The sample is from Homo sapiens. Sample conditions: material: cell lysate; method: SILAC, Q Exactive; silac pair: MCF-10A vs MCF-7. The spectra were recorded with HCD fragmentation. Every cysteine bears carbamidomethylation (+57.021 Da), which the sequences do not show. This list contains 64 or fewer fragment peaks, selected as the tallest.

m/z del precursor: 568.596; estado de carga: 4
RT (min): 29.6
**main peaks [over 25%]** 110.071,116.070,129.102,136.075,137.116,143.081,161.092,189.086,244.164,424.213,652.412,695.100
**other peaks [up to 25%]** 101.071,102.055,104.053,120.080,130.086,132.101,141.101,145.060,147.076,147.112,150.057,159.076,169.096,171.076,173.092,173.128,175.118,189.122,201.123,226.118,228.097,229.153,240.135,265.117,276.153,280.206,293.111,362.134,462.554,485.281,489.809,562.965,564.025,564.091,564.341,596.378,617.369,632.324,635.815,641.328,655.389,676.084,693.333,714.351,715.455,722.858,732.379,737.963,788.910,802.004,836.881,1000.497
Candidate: STGAPAAIKKLYQVKGKKNIR
Reliability: strong, 90%
Modifications: none
Share of listed intensity explained: 31%
Fragment assignments: 175.118 = y_1 +R, 715.455 = y_6, 617.369 = y_10²⁺, 737.963 = y_12²⁺ +KL, 802.004 = y_13²⁺ +K, 596.378 = y_15³⁺ +AI, 652.412 = y_17³⁺ +PA, 676.084 = y_18³⁺ +A, 695.100 = y_19³⁺ +G, 189.086 = b_2 +ST, 171.076 = b_2-H2O, 228.097 = b_3-H2O, 161.092 = a_2, 564.091 = precursor-H2O⁴⁺, 564.341 = precursor-NH3⁴⁺, 226.118 = int GAP, 240.135 = int APA, 101.071 = imm. Q, 136.075 = imm. Y